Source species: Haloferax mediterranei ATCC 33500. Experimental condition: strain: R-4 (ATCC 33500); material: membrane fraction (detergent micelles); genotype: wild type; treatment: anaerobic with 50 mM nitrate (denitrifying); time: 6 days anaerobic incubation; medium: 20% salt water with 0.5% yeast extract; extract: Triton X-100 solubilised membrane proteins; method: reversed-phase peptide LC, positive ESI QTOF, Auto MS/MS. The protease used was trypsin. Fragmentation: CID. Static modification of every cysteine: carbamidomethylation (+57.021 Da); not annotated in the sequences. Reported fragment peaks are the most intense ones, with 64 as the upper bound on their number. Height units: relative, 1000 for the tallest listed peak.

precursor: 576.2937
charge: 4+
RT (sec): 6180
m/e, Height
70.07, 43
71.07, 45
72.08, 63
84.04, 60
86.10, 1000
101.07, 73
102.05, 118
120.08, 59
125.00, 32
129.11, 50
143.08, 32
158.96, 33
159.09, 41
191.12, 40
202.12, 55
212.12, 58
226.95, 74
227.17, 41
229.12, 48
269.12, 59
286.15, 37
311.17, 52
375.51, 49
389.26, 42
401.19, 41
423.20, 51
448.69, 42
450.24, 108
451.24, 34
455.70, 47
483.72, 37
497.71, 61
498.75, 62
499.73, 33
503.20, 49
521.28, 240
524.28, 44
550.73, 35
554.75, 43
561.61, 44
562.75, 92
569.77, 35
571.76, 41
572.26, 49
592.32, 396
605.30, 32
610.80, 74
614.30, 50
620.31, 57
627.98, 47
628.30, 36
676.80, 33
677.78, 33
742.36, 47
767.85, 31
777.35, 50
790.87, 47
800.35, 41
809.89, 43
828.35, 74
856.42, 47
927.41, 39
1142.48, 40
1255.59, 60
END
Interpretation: EEFHGVEVQSLLDNIAAFQR
Estimated confidence: strong, 90%
Mass error: +2.9 ppm; Protein match: Gas vesicle protein C (gvpC, Q02228); Precursor neutral mass: 2301.146 Da; Residues the ladder does not order: E1-E7, Q9-S10, L12-D13, N14-I15, F18-R20
Explained peaks: 72.08 is V immonium, 84.04 is E-H2O immonium, 86.10 is L/I immonium, 101.07 is Q immonium, 102.05 is a1, 120.08 is F immonium, 129.11 is R immonium, 143.08 is int AA, 286.15 is y2-NH3, 423.20 is int HGVE, 450.24 is y3, 521.28 is y4, 524.28 is y9^2, 562.75 is b10-H2O^2, 571.76 is b10^2, 572.26 is b10^2+i, 592.32 is y5, 628.30 is b11^2, 742.36 is b13^2, 790.87 is b14-NH3^2, 828.35 is b7, 927.41 is b8, 1255.59 is b11